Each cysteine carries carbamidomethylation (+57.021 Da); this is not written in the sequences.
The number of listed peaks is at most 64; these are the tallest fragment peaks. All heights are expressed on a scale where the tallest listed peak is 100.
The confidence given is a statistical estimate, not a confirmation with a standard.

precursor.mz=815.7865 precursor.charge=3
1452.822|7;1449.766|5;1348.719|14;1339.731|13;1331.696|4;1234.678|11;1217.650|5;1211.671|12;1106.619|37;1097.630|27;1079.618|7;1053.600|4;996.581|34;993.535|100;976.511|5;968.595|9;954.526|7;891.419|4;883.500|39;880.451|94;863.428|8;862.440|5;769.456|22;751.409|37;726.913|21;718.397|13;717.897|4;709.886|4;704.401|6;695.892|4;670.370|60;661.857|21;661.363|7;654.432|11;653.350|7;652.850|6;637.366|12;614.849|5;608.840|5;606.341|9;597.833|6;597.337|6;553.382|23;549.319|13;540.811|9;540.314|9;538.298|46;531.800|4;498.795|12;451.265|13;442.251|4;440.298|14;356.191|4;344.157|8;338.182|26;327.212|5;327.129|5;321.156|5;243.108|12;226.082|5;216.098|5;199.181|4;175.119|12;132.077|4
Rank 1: RGIILTDNLTNQLIENVSIYR (prob. 99%)
Explained intensity: 92%
Protein: Low density lipoprotein receptor adapter protein 1 (LDLRAP1, Q5SW96)
Peak identities:
993.535 y(8)
880.451 y(7)
670.370 b(12) 2+
538.298 y(4)
883.500 b(8)
751.409 y(6)
1106.619 y(9)
996.581 b(9)
1097.630 b(10)
338.182 y(2)
553.382 b(5)
769.456 b(7)
661.857 b(12)-NH3 2+
726.913 b(13) 2+
440.298 b(4)
1348.719 y(11)
1339.731 b(12)
718.397 b(13)-NH3 2+
549.319 b(10) 2+
451.265 y(3)
1211.671 b(11)
498.795 b(9) 2+
637.366 y(5)
243.108 int NQ
175.119 y(1)
1234.678 y(10)
654.432 b(6)
540.811 b(10)-NH3 2+
606.341 b(11) 2+
540.314 b(10)-H2O 2+
863.428 y(7)-NH3
344.157 int TNQ
661.363 b(12)-H2O 2+
1452.822 b(13)
1079.618 b(10)-H2O
954.526 b(17) 2+
597.833 b(11)-NH3 2+
597.337 b(11)-H2O 2+
608.840 y(10)-H2O 2+
216.098 int TN
862.440 y(7)-H2O
321.156 y(2)-NH3
1449.766 y(12)
1217.650 y(10)-NH3
327.212 b(3)
976.511 y(8)-NH3
442.251 b(8) 2+
356.191 int NQL
1331.696 y(11)-NH3

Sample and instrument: The sample derives from Homo sapiens. The fragmentation method was HCD.